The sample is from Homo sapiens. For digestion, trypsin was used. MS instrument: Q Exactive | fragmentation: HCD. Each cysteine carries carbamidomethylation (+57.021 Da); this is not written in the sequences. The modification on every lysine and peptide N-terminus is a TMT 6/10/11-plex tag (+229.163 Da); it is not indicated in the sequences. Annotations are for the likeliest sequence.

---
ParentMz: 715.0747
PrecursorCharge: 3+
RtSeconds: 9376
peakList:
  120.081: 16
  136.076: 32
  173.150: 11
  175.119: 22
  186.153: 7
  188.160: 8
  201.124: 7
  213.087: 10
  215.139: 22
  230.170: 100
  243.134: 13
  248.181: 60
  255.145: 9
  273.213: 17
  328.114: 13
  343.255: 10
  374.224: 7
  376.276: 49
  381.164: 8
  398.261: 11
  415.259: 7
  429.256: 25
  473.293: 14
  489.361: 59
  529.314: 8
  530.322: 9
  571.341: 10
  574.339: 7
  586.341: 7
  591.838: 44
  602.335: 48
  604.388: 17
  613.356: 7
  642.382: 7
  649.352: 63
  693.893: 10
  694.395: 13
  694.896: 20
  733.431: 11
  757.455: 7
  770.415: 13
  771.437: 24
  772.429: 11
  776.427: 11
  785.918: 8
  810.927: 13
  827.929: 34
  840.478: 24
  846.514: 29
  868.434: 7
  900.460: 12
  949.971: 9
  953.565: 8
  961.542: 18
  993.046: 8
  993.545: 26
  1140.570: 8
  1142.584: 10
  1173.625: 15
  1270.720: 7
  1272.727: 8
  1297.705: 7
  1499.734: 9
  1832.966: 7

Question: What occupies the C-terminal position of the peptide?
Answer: K, lysine.

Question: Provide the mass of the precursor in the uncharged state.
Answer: Mass (neutral) 2142.202 Da, computed as (m/z − 1.00728) × 3.

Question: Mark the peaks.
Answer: y(1) +K at 376.276, y(2) +L at 489.361, y(3) +D at 604.388, y(4) +E at 733.431, y(5) +L at 846.514, y(6) +D at 961.542, y(8) +PN[Deamidated] at 1173.625, y(11)(2+) +VRL at 771.437, b(2) +SG at 374.224, b(3) +V at 473.293, b(4) +E at 602.335, b(6)(2+) +VR at 429.256, b(9)(2+) +LPN[Deamidated] at 591.838, b(10) +D at 1297.705, b(10)(2+) at 649.352, b(12)(2+) +LE at 770.415, b(13)(2+) +D at 827.929, b(6)-17 at 840.478, b(7)-17 at 953.565, a(4) at 574.339, int PN[Deamidated] at 213.087, int LE-28 at 215.139, int LE at 243.134, int PN[Deamidated]D at 328.114, tag ion at 230.170

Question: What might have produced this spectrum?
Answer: SGVEVRLPN[Deamidated]DLEDLK
Confidence in the match: confident

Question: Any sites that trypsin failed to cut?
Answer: 1, on the C-terminal side of R6.

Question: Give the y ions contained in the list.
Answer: y1, y2, y3, y4, y5, y6, y8 and y11.

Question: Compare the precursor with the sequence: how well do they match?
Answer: The m/z should be 715.0719 in theory, so the error is +4.0 ppm.

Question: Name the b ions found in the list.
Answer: b2, b3, b4, b6, b9, b10, b12 and b13.